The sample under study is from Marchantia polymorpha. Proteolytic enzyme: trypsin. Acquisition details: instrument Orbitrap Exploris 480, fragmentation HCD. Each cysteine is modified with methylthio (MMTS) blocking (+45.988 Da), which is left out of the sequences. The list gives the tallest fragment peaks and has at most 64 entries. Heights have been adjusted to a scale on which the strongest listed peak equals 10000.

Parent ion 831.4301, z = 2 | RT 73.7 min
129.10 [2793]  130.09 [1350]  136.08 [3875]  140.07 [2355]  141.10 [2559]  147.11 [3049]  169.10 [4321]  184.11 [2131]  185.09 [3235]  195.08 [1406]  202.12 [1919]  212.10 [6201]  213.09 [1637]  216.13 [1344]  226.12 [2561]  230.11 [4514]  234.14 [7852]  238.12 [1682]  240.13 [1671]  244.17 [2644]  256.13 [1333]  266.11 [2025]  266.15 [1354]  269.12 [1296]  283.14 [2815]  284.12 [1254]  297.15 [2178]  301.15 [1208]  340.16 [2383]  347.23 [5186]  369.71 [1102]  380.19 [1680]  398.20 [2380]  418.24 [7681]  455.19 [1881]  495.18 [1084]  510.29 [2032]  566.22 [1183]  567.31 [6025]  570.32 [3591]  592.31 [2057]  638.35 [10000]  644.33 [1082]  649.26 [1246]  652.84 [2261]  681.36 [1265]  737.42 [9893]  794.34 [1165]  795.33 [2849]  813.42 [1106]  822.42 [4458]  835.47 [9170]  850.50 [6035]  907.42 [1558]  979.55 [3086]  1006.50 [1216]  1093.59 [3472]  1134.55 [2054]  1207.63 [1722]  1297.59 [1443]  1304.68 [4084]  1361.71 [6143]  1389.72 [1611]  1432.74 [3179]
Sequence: QTAGPNNEIVAGYLSK
Certainty: 99%
Modified residues: none; Chemical formula: C72H116N20O25; Theoretical neutral mass: 1660.8420 Da; Explained intensity: 66%; Bond coverage: 14 of 15; Species: Marchantia polymorpha; Observed mass: 1660.846 Da; Order taken from the database: Q1-T2
Matched peaks:
129.10 [2793](y1-H2O)  130.09 [1350](y1-NH3)  136.08 [3875](Imm-Y)  140.07 [2355](?)  141.10 [2559](?)  147.11 [3049](y1)  169.10 [4321](?)  184.11 [2131](?)  185.09 [3235](?)  195.08 [1406](?)  202.12 [1919](a2)  212.10 [6201](b2-H2O)  213.09 [1637](b2-NH3)  216.13 [1344](y2-H2O)  226.12 [2561](internal AGP)  230.11 [4514](b2)  234.14 [7852](y2)  238.12 [1682](?)  240.13 [1671](?)  244.17 [2644](?)  256.13 [1333](?)  266.11 [2025](?)  266.15 [1354](?)  269.12 [1296](internal GPN)  283.14 [2815](b3-H2O)  284.12 [1254](b3-NH3)  297.15 [2178](?)  301.15 [1208](b3)  340.16 [2383](b4-H2O)  347.23 [5186](y3)  369.71 [1102](?)  380.19 [1680](?)  398.20 [2380](?)  418.24 [7681](?)  455.19 [1881](internal PNNE)  495.18 [1084](?)  510.29 [2032](y4)  566.22 [1183](?)  567.31 [6025](y5)  570.32 [3591](?)  592.31 [2057](?)  638.35 [10000](y6)  644.33 [1082](y12-NH3++)  649.26 [1246](?)  652.84 [2261](y12++)  681.36 [1265](y13++)  737.42 [9893](y7)  794.34 [1165](b8-H2O)  795.33 [2849](b8-NH3)  813.42 [1106](?)  822.42 [4458](precursor-H2O++)  835.47 [9170](?)  850.50 [6035](y8)  907.42 [1558](b9-H2O)  979.55 [3086](y9)  1006.50 [1216](b10-H2O)  1093.59 [3472](y10)  1134.55 [2054](b12-H2O)  1207.63 [1722](y11)  1297.59 [1443](?)  1304.68 [4084](y12)  1361.71 [6143](y13)  1389.72 [1611](?)  1432.74 [3179](y14)